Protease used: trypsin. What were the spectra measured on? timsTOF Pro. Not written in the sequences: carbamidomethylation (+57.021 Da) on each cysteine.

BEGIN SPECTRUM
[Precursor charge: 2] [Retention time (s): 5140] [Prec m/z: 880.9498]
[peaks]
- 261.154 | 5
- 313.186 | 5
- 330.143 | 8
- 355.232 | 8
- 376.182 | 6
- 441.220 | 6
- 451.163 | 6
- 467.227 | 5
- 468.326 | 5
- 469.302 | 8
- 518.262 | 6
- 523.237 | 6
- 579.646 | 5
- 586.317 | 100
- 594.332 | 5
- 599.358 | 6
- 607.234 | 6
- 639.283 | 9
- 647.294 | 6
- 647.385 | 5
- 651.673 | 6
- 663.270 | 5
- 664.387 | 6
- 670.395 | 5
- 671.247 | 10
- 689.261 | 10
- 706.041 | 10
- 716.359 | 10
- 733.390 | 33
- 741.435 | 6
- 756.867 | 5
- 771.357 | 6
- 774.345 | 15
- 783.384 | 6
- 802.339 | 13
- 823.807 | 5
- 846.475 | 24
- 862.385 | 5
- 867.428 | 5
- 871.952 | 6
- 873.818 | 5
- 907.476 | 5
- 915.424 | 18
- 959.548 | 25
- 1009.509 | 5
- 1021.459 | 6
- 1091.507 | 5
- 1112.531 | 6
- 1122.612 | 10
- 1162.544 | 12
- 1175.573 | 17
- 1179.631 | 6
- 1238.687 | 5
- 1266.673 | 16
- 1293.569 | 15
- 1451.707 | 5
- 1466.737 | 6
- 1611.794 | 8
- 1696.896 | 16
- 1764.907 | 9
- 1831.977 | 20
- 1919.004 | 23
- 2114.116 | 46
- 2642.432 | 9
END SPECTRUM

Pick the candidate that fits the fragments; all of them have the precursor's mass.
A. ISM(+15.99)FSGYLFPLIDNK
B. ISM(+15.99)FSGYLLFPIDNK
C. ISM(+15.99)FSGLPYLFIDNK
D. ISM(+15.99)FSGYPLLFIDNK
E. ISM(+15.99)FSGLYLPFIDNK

B, ISM(+15.99)FSGYLLFPIDNK.

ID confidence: 99%
Fragment assignments:
261.154,y2
376.182,y3
586.317,y5
733.390,y6
846.475,y7
959.548,y8
1122.612,y9
1179.631,y10
1266.673,y11
639.283,b6
802.339,b7
915.424,b8
1175.573,b10
716.359,y6-NH3
330.143,b3-H2O
518.262,b5-CH4SO
774.345,a7
871.952,parent-H2O++
Further peaks fit a co-eluting peptide: LQIIMAALDENDTWK (2+), giving b3 355.232, b5 599.358, b6 670.395, b7 741.435, y11 1293.569